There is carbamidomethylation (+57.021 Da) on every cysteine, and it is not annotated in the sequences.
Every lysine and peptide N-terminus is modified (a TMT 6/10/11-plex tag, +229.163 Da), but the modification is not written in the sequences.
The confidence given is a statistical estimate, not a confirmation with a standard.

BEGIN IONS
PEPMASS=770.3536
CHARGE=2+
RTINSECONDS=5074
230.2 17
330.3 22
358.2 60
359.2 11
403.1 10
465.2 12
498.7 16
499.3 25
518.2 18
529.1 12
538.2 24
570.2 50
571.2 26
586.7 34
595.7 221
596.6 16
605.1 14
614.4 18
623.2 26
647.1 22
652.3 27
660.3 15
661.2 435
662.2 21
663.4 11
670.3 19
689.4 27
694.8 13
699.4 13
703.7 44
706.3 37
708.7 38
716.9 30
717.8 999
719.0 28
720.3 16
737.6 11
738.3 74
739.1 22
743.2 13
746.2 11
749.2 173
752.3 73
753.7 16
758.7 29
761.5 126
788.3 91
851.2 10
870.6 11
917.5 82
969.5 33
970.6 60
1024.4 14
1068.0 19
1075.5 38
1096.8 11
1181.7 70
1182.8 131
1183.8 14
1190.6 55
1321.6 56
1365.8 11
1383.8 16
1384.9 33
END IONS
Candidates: {"GCNQVEGTDMIS": "90%"}
Modified residues: only the fixed ones
Molecular formula: C58[13C]4H103N16[15N]O24S2
Precursor mass error: +1.2 ppm
Protein match: Narbonolide/10-deoxymethynolide synthase PikA1 (PAPYR_8948, A0ABQ8U9J5)
Protein positions: 7377-7388
Organism: Paratrimastix pyriformis
Peptide ends: one end was not made by the enzyme
Order not fixed by the main ion series: G1-Q4, G7-T8, I11-S12
Annotated peaks:
465.2 → y_4
623.2 → y_6
661.2 → a_4
689.4 → b_4
752.3 → y_7
761.5 → parent-H2O++
788.3 → b_5
917.5 → b_6
1190.6 → b_9
1321.6 → b_10

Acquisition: Species sampled: Paratrimastix pyriformis. Sample conditions: material: cells; tmt channels: differential centrifugation subcellular fractions (LOPIT). enzyme=trypsin. Instrument and fragmentation method: Orbitrap Fusion, CID. Expect fragment mass errors of up to 0.5 m/z.